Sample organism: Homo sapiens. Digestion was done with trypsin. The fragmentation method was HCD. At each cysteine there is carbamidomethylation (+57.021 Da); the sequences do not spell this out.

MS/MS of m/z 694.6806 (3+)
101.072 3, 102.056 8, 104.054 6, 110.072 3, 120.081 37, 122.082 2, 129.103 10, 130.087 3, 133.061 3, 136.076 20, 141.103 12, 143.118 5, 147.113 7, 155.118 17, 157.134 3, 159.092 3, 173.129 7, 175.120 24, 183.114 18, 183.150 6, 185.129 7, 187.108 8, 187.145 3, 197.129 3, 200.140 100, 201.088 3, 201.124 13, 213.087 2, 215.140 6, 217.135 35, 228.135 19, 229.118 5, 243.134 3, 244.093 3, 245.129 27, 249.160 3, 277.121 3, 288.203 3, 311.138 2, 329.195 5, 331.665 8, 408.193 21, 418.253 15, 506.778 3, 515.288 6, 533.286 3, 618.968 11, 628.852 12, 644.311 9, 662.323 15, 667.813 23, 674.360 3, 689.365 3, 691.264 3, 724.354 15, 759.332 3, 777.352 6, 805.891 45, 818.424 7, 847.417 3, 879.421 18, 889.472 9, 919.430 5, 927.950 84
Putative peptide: NIPFYISVLEEN(deam)EDSRR
Confidence in the match: very strong
Other contenders: nothing close
Modifications: deamidation on N12
Formula: C91H140N24O32
Theoretical neutral mass: 2081.0065 Da
Error: +6.4 ppm
Share of listed intensity explained: 78%
Stretches of unproven order: N1-I2, S7-E11, S15-R16
Fragment matches: [(102.056, "immonium E"), (120.081, "immonium F"), (136.076, "immonium Y"), (173.129, "IS-CO internal"), (175.120, "y1"), (183.114, "IS-H2O internal"), (187.108, "SV internal"), (200.140, "a2"), (201.124, "IS internal"), (215.140, "LE-CO internal"), (217.135, "PF-CO internal"), (228.135, "b2"), (243.134, "LE internal"), (245.129, "PF internal"), (311.138, "FY internal"), (331.665, "y5²⁺"), (408.193, "PFY internal"), (418.253, "y3"), (533.286, "y4"), (618.968, "y15³⁺"), (644.311, "y5-H2O"), (662.323, "y5"), (667.813, "y11²⁺"), (724.354, "y12²⁺"), (759.332, "y6-H2O"), (777.352, "y6"), (805.891, "y13²⁺"), (879.421, "y14²⁺"), (919.430, "y15-NH3²⁺"), (927.950, "y15²⁺")]